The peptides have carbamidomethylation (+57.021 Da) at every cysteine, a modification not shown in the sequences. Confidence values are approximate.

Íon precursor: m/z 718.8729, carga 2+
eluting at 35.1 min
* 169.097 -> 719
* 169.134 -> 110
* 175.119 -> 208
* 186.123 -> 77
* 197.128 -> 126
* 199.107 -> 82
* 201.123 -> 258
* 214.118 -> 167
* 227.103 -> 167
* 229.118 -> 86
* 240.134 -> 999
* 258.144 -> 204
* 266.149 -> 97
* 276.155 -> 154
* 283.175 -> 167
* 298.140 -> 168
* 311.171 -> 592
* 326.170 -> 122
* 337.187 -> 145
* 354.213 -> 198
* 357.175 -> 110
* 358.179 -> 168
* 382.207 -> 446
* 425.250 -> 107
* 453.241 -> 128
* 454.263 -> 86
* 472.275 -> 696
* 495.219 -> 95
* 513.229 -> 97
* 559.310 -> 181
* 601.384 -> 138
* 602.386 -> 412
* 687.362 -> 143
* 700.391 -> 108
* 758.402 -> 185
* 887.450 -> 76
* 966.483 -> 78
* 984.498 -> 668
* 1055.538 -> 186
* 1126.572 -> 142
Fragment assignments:
mz,ion
276.155,y2+ +EK
472.275,y4+ +PV
559.310,y5+ +S
687.362,y7+ +GA
758.402,y8+ +A
887.450,y9+ +E
984.498,y10+ +P
1055.538,y11+ +A
1126.572,y12+ +A
169.097,b2+ +PA
240.134,b3+ +A
311.171,b4+ +A
382.207,b5+ +A
453.241,b6+ +A
258.144,y2-H2O+
454.263,y4-H2O+
966.483,y10-H2O+
283.175,a4+
354.213,a5+
425.250,a6+
169.134,int(PV-CO)
197.128,int(PV)
199.107,int(PE-CO)
201.123,int(VE-CO)
214.118,int(AAA)
227.103,int(PE)
229.118,int(VE)
298.140,int(APE)
326.170,int(PVE)
513.229,int(PEAGAS)
First choice: PAAAAAPEAGASPVEK [0.99]
Elemental formula: C62H101N17O22; Precursor mass error: +0.4 ppm; Share of listed intensity explained: 83%; Bonds covered: 11 of 15; Protein match: Myristoylated alanine-rich C-kinase substrate (MARCKS, P29966); Residues: 90-105; Protein's organism: Homo sapiens; Neutral mass: 1435.731 Da

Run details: The sample originates from Homo sapiens. Sample details: strain: HEK-293; material: cells; method: Q Exactive shotgun LC-MS/MS. Frag. method: HCD.